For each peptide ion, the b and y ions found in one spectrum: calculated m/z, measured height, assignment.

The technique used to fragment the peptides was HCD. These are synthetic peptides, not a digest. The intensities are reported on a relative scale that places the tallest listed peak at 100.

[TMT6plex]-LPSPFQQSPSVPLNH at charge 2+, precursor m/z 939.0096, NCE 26
[
m/z 156.077 (16) y1
m/z 270.120 (19) y2
m/z 343.254 (33) b1
m/z 480.257 (100) y4
m/z 527.339 (7) b3
m/z 579.325 (2) y5
m/z 763.410 (9) y7
m/z 767.886 (5) y14 2+
m/z 771.460 (2) b5
m/z 850.442 (2) y8
m/z 899.519 (5) b6
m/z 1027.577 (7) b7
m/z 1114.609 (14) b8
m/z 1298.694 (5) b10
m/z 1397.763 (35) b11
m/z 1534.765 (7) y14
]

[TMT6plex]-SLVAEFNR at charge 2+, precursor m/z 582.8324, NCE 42
[
m/z 175.119 (97) y1
m/z 289.162 (14) y2
m/z 317.202 (61) b1
m/z 430.286 (93) b2
m/z 436.230 (58) y3
m/z 529.355 (100) b3
m/z 565.273 (12) y4
m/z 600.392 (96) b4
m/z 636.310 (27) y5
m/z 729.434 (97) b5
m/z 735.378 (19) y6
m/z 848.462 (20) y7
m/z 876.503 (10) b6
]

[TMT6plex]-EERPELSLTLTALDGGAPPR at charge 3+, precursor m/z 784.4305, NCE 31
[
m/z 175.119 (20) y1
m/z 272.172 (2) y2
m/z 322.682 (6) b3 2+
m/z 359.213 (4) b1
m/z 369.224 (25) y3
m/z 435.730 (8) b5 2+
m/z 497.283 (8) y5
m/z 535.788 (4) b7 2+
m/z 554.305 (86) y6
m/z 592.330 (12) b8 2+
m/z 642.854 (29) b9 2+
m/z 644.357 (4) b3
m/z 669.331 (39) y7
m/z 699.396 (33) b10 2+
m/z 741.409 (22) b4
m/z 749.919 (43) b11 2+
m/z 782.416 (35) y8
m/z 841.980 (20) b13 2+
m/z 853.453 (33) y9
m/z 854.467 (14) y17 2+
m/z 899.493 (100) b14 2+
m/z 954.500 (33) y10
m/z 956.515 (24) b16 2+
m/z 992.033 (33) b17 2+
m/z 997.039 (8) y19 2+
m/z 1067.584 (16) y11
m/z 1070.568 (10) b7
m/z 1168.632 (12) y12
m/z 1183.652 (10) b8
]

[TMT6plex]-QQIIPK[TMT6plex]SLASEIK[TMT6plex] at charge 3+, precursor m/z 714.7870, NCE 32
[
m/z 358.229 (31) b1
m/z 376.276 (20) y1
m/z 486.287 (23) b2
m/z 489.360 (20) y2
m/z 583.887 (23) b6 2+
m/z 599.371 (34) b3
m/z 618.402 (9) y3
m/z 627.403 (20) b7 2+
m/z 683.945 (34) b8 2+
m/z 705.434 (29) y4
m/z 712.456 (51) b4
m/z 715.953 (100) y9 2+
m/z 719.463 (31) b9 2+
m/z 762.979 (11) b10 2+
m/z 772.495 (29) y10 2+
m/z 776.472 (26) y5
m/z 827.501 (31) b11 2+
m/z 829.037 (17) y11 2+
m/z 884.043 (17) b12 2+
m/z 889.556 (9) y6
m/z 893.066 (40) y12 2+
m/z 976.588 (11) y7
m/z 1430.898 (14) y9
]

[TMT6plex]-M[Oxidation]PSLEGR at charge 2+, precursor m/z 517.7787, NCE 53
[
m/z 175.119 (60) y1
m/z 232.140 (100) y2
m/z 361.183 (7) y3
m/z 377.206 (10) b1
m/z 474.258 (12) b2
m/z 561.299 (8) y5
m/z 658.352 (26) y6
]

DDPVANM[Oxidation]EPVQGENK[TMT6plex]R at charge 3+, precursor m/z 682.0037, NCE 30
[
m/z 175.119 (8) y1
m/z 231.061 (5) b2
m/z 328.114 (32) b3
m/z 416.746 (4) y5 2+
m/z 427.182 (11) b4
m/z 480.775 (4) y6 2+
m/z 498.219 (8) b5
m/z 578.835 (52) y8 2+
m/z 643.357 (27) y9 2+
m/z 716.874 (22) y10 2+
m/z 773.896 (60) y11 2+
m/z 809.414 (100) y12 2+
m/z 858.949 (17) y13 2+
m/z 907.475 (8) y14 2+
]

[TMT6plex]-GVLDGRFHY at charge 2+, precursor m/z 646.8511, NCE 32
[
m/z 287.192 (10) b1
m/z 319.140 (23) y2
m/z 386.260 (17) b2
m/z 414.250 (25) b6 2+
m/z 466.208 (8) y3
m/z 487.785 (9) b7 2+
m/z 499.344 (12) b3
m/z 556.314 (66) b8 2+
m/z 614.371 (100) b4
m/z 671.393 (6) b5
m/z 679.331 (100) y5
m/z 794.358 (7) y6
m/z 827.494 (6) b6
m/z 907.442 (12) y7
m/z 1006.510 (7) y8
]

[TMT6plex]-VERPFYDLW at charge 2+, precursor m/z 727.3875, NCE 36
[
m/z 205.097 (9) y1
m/z 318.181 (3) y2
m/z 329.239 (5) b1
m/z 429.755 (2) b5 2+
m/z 458.281 (5) b2
m/z 511.287 (3) b6 2+
m/z 568.801 (100) b7 2+
m/z 614.382 (3) b3
m/z 625.343 (6) b8 2+
m/z 840.393 (2) y6
m/z 996.494 (3) y7
m/z 1125.536 (3) y8
m/z 1136.594 (10) b7
m/z 1249.678 (1) b8
]

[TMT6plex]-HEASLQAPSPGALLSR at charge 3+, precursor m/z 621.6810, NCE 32
[
m/z 175.119 (11) y1
m/z 248.639 (2) b2 2+
m/z 262.151 (2) y2
m/z 284.158 (7) b3 2+
m/z 327.674 (24) b4 2+
m/z 357.219 (39) y7 2+
m/z 367.229 (5) b1
m/z 384.216 (10) b5 2+
m/z 400.735 (4) y8 2+
m/z 448.245 (49) b6 2+
m/z 449.261 (15) y9 2+
m/z 483.764 (18) b7 2+
m/z 484.780 (5) y10 2+
m/z 488.319 (4) y4
m/z 496.272 (8) b2
m/z 559.356 (4) y5
m/z 567.309 (13) b3
m/z 605.351 (2) y12 2+
m/z 616.378 (16) y6
m/z 624.333 (1) b10 2+
m/z 652.843 (1) b11 2+
m/z 654.341 (35) b4
m/z 684.386 (3) y14 2+
m/z 713.430 (49) y7
m/z 767.425 (33) b5
m/z 800.462 (17) y8
m/z 844.962 (3) b15 2+
m/z 895.484 (24) b6
m/z 897.515 (100) y9
m/z 966.521 (21) b7
m/z 968.552 (21) y10
m/z 1096.611 (4) y11
m/z 1150.605 (1) b9
]

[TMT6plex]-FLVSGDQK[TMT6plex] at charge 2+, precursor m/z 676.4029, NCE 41
[
m/z 376.276 (25) y1
m/z 377.239 (100) b1
m/z 490.323 (74) b2
m/z 504.334 (57) y2
m/z 589.391 (29) b3
m/z 619.361 (6) y3
m/z 733.445 (4) b5
m/z 763.415 (30) y5
m/z 848.472 (24) b6
m/z 862.483 (14) y6
m/z 975.567 (10) y7
]

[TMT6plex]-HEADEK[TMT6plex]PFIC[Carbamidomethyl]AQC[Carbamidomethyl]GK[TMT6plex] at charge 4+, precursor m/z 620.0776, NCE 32
[
m/z 284.158 (2) b3 2+
m/z 297.168 (10) y3 2+
m/z 341.672 (5) b4 2+
m/z 361.197 (2) y4 2+
m/z 367.229 (3) b1
m/z 376.276 (9) y1
m/z 390.217 (18) b6 3+
m/z 396.715 (1) y5 2+
m/z 406.193 (4) b5 2+
m/z 422.568 (15) b7 3+
m/z 433.297 (57) y2
m/z 471.591 (18) b8 3+
m/z 476.731 (1) y6 2+
m/z 496.272 (3) b2
m/z 509.285 (7) b9 3+
m/z 562.629 (4) b10 3+
m/z 584.822 (100) b6 2+
m/z 586.308 (2) b11 3+
m/z 593.328 (72) y3
m/z 628.994 (1) b12 3+
m/z 633.348 (3) b7 2+
m/z 655.333 (1) y9 2+
m/z 682.336 (9) b4
m/z 704.360 (15) y14 3+
m/z 706.882 (47) b8 2+
m/z 721.386 (17) y4
m/z 763.424 (50) b9 2+
m/z 792.424 (9) y5
m/z 811.378 (3) b5
m/z 833.962 (2) y10 2+
m/z 843.440 (25) b10 2+
m/z 878.958 (20) b11 2+
m/z 942.988 (12) b12 2+
m/z 952.454 (4) y6
]

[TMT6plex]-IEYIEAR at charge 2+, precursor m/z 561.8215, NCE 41
[
m/z 175.119 (55) y1
m/z 246.156 (100) y2
m/z 343.254 (19) b1
m/z 375.199 (4) y3
m/z 472.297 (57) b2
m/z 488.283 (4) y4
m/z 635.360 (60) b3
m/z 651.346 (16) y5
m/z 748.444 (20) b4
m/z 780.389 (11) y6
m/z 877.487 (17) b5
]

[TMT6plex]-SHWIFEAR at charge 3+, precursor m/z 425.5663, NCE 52
[
m/z 175.119 (46) y1
m/z 227.634 (2) b2 2+
m/z 246.156 (30) y2
m/z 317.202 (100) b1
m/z 320.674 (1) b3 2+
m/z 375.199 (6) y3
m/z 454.261 (30) b2
m/z 522.267 (9) y4
m/z 635.351 (2) y5
]

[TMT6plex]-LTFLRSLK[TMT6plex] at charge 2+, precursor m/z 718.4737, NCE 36
[
m/z 343.254 (85) b1
m/z 366.750 (4) y4 2+
m/z 376.276 (100) y1
m/z 423.292 (9) y5 2+
m/z 430.781 (12) b5 2+
m/z 444.302 (37) b2
m/z 474.297 (15) b6 2+
m/z 489.360 (47) y2
m/z 496.826 (13) y6 2+
m/z 530.839 (13) b7 2+
m/z 547.350 (22) y7 2+
m/z 576.392 (68) y3
m/z 591.370 (34) b3
m/z 704.454 (29) b4
m/z 732.493 (18) y4
m/z 845.577 (16) y5
m/z 860.556 (34) b5
m/z 947.588 (25) b6
m/z 992.645 (21) y6
m/z 1060.672 (35) b7
m/z 1093.693 (86) y7
]